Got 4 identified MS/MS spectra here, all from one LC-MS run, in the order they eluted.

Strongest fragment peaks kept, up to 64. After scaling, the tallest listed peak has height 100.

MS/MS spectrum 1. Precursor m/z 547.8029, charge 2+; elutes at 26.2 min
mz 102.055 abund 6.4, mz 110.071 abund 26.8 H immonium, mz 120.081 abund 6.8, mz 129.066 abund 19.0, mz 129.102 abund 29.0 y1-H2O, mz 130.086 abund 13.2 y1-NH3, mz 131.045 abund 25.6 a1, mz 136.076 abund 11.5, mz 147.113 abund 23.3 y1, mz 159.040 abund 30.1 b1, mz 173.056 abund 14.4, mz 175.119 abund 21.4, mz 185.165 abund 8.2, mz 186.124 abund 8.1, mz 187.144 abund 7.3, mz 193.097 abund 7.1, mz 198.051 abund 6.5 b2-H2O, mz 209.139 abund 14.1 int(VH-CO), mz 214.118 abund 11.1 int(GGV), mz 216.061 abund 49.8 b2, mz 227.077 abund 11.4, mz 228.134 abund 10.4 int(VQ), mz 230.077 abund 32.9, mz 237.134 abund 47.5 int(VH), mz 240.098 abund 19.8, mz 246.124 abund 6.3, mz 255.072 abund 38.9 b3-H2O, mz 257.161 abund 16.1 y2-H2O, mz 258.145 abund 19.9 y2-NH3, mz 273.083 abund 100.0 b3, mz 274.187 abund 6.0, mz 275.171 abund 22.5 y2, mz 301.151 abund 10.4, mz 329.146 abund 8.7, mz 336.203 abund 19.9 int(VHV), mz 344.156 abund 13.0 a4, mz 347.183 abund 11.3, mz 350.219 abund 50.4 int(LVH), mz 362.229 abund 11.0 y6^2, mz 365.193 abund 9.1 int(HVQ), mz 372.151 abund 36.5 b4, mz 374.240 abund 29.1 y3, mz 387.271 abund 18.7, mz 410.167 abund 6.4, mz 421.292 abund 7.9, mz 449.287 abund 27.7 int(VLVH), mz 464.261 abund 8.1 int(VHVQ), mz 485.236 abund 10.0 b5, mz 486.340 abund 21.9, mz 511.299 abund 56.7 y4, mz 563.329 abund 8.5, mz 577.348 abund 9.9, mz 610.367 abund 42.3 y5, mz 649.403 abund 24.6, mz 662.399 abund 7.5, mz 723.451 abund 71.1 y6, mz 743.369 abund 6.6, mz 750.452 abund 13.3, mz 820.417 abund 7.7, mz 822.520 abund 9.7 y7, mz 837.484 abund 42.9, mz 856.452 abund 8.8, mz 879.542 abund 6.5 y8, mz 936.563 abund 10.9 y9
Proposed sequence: [+43.0058]-DGGVLVHVQK
Confidence: 99%

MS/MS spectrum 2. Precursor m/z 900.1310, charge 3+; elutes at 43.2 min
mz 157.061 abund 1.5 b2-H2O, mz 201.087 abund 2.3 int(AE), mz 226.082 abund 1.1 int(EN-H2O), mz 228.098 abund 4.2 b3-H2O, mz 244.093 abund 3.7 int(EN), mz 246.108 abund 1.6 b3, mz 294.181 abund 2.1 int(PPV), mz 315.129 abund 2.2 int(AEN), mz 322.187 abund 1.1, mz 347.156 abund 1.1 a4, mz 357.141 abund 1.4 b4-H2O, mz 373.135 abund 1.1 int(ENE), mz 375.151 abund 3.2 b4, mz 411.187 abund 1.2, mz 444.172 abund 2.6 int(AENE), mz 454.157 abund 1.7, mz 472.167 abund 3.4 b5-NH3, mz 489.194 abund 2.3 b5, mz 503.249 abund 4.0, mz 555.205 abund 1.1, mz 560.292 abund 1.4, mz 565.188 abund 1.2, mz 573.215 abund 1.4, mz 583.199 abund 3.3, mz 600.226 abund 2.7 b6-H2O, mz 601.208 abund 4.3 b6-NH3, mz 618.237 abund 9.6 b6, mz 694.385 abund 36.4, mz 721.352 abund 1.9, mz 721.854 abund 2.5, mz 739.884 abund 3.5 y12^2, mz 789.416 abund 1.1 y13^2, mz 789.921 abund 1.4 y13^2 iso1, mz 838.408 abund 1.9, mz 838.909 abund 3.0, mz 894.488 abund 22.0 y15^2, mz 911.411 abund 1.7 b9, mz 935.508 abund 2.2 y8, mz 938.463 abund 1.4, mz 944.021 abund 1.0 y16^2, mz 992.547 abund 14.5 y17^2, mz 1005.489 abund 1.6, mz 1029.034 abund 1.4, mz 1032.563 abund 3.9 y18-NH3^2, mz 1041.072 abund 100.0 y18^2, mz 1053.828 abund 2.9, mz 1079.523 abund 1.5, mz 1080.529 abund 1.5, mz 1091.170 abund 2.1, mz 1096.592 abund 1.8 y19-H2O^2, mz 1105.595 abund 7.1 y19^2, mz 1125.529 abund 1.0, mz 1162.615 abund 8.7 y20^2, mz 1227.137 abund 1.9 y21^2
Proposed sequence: SSAENEPPVPLVSNWRPPQPINNR
Confidence: 90%

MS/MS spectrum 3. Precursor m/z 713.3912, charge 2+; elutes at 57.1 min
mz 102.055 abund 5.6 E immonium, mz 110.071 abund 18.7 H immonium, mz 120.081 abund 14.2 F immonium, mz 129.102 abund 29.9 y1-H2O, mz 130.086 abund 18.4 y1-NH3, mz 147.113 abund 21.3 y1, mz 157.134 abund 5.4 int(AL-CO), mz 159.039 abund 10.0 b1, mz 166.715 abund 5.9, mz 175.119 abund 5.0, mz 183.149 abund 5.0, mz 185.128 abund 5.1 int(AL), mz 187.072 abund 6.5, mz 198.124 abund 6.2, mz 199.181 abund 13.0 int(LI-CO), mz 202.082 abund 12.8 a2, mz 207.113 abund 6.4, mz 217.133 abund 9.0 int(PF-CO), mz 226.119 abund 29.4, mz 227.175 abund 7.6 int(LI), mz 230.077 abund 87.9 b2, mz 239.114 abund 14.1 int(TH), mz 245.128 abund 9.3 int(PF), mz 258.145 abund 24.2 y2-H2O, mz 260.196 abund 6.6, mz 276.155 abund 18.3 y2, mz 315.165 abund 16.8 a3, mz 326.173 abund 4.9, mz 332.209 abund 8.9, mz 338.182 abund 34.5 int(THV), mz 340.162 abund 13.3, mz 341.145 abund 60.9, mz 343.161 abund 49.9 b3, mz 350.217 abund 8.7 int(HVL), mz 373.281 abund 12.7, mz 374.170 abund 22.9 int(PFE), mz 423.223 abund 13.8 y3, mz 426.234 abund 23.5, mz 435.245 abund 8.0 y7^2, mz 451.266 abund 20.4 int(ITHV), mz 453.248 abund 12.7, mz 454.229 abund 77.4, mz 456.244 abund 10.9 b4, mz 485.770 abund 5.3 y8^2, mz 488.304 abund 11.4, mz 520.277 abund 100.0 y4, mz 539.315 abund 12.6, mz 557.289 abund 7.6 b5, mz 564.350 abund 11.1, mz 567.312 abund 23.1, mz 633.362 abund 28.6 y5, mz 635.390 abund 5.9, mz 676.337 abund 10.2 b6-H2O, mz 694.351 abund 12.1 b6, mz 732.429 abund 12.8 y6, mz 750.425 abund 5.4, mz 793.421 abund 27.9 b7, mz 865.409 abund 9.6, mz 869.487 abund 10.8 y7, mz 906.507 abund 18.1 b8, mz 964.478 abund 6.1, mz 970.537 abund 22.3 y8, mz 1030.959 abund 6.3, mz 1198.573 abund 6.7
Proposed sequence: [+43.0058]-DALITHVLPFEK
Confidence: 99%

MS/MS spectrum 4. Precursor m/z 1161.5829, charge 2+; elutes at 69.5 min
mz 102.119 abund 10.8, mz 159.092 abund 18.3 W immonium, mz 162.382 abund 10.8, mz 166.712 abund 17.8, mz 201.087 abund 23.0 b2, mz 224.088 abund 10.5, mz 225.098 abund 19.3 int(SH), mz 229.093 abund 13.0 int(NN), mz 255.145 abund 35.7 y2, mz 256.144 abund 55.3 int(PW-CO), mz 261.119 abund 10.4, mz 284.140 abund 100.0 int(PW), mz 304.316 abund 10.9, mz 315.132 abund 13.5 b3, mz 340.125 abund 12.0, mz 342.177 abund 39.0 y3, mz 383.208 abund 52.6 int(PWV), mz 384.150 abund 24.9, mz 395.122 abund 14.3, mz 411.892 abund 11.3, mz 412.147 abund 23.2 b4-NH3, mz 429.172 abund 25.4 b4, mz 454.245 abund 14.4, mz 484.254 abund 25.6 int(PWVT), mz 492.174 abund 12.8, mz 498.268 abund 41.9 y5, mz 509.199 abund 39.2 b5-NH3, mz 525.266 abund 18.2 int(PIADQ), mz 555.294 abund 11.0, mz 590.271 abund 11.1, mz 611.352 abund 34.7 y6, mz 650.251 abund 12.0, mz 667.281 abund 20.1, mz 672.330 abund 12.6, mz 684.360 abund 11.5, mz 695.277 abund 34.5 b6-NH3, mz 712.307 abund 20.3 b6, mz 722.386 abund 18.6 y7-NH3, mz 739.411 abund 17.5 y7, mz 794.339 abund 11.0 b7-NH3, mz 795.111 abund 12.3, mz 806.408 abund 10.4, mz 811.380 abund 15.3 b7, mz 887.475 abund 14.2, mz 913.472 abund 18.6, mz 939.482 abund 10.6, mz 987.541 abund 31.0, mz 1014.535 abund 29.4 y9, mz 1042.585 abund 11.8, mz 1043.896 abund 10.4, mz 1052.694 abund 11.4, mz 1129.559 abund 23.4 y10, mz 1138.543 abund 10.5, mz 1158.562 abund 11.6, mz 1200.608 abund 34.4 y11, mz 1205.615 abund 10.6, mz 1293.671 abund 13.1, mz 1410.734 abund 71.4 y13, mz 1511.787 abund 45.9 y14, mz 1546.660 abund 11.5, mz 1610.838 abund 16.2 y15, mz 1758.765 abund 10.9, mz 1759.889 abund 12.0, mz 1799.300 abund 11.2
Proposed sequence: AENNPWVTPIADQFQLGVSHV
Confidence: 99%

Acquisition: The sample material stems from Homo sapiens. Sample details: clinical group: histologically normal; time: adult; material: esophagus; extract: basic reversed-phase peptide fractionation; method: basic reversed-phase fractionation, LTQ Orbitrap Velos; fraction: 13. The data were collected using HCD fragmentation.